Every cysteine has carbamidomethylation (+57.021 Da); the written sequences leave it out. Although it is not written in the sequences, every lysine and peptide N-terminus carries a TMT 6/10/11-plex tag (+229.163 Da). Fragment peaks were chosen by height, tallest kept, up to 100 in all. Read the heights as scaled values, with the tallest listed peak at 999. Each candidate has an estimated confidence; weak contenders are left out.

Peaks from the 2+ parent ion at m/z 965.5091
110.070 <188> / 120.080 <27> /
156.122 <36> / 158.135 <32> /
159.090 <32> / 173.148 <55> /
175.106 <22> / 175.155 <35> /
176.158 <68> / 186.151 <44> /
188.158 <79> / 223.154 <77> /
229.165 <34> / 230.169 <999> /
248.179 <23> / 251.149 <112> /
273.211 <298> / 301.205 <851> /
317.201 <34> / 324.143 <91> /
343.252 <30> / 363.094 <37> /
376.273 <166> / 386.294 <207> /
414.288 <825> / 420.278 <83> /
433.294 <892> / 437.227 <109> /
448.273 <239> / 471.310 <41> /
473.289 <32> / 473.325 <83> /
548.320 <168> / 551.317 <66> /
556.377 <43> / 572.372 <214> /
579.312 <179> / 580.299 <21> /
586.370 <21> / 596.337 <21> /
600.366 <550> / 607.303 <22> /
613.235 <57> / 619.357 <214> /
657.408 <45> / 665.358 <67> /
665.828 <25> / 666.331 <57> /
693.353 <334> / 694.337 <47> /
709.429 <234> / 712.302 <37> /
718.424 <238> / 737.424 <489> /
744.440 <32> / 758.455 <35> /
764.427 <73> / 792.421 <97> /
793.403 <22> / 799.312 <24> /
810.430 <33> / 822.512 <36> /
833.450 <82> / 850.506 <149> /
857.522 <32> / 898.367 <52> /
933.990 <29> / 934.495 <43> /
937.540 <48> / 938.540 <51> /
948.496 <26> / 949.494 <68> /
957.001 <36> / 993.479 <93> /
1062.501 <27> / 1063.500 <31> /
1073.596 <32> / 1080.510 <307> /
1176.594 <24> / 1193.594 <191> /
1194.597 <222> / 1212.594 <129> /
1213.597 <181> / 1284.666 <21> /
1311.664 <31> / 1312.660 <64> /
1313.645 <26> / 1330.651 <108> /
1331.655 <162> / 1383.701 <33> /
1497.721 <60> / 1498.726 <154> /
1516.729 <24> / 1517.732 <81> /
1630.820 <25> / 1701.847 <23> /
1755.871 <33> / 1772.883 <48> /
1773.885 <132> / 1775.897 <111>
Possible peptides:
1. ALWHLSCDVADGK (99%)
Modifications: only the fixed ones | Mass error: -7.6 ppm | Intensity explained: 74% | Bond coverage: 12 of 12 | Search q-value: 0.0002 | Measured neutral mass: 1929.004 Da | Residues the ladder does not order: none
Fragment assignments:
110.070	immonium H
159.090	immonium W
223.154	HL-CO internal
230.169	whole tag
251.149	HL internal
273.211	a1
301.205	b1
324.143	WH internal
363.094	SCD internal
376.273	y1
386.294	a2
414.288	b2
433.294	y2
437.227	LWH internal
548.320	y3
572.372	a3
600.366	b3
619.357	y4
665.828	y10^2
709.429	a4
718.424	y5
737.424	b4
822.512	a5
833.450	y6
850.506	b5
937.540	b6
938.540	b6+i
957.001	precursor-NH3^2
993.479	y7
1062.501	y8-H2O
1063.500	y8-H2O+i
1080.510	y8
1193.594	y9
1194.597	y9+i
1212.594	b8
1213.597	b8+i
1311.664	b9
1330.651	y10
1331.655	y10+i
1497.721	b11
1498.726	y11-H2O
1516.729	y11

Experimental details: The digesting enzyme was trypsin. Spectra were acquired by HCD fragmentation.